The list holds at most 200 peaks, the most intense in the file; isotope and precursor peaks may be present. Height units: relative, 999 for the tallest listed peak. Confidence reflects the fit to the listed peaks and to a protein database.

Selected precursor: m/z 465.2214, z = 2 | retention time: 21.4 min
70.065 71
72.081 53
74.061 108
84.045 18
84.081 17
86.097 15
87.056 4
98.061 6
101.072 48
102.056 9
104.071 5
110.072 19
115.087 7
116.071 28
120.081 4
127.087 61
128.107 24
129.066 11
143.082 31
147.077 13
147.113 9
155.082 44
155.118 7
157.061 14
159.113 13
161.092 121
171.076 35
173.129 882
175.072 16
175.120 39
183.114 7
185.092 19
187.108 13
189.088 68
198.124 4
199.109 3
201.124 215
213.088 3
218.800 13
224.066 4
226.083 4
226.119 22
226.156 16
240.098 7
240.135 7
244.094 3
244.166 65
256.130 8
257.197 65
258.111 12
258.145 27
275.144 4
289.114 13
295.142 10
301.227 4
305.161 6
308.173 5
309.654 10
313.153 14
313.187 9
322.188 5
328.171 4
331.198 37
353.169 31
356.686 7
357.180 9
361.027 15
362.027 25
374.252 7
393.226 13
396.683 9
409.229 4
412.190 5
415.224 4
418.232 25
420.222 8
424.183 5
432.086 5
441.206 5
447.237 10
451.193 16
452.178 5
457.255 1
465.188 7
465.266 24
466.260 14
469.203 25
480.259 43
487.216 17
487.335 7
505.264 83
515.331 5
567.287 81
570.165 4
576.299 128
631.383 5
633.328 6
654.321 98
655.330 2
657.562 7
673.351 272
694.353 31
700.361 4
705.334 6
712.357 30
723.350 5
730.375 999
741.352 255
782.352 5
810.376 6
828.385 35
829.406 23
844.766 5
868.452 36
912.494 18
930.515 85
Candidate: TSSSSSAFR
Assignment confidence: confident
Other possibilities: -
Molecular formula: C37H60N12O16 | Monoisotopic mass: 928.4250 Da | Matched intensity: 19% | Cleavages seen: 8 of 8 | From protein: FAS-associated factor 1 (FAF1, Q9UNN5) | Position in protein: 77-85 | Organism: Homo sapiens | Observed mass: 928.428 Da | Stretches of unproven order: none
Annotation: 175.120: y1 | 322.188: y2 | 393.226: y3 | 480.259: y4 | 567.287: y5 | 654.321: y6 | 741.352: y7 | 828.385: y8 | 189.088: b2 | 305.161: y2-NH3 | 275.144: y5-H2O 2+ | 723.350: y7-H2O | 810.376: y8-H2O | 171.076: b2-H2O | 258.111: b3-H2O | 74.061: a1 | 161.092: a2 | 120.081: immonium F | 655.330: y6 isotope

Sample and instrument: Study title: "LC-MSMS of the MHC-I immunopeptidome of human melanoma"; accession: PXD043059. Sample organism: Homo sapiens. Enzyme: none (no digestion step). Mass spectrometer used: orbitrap.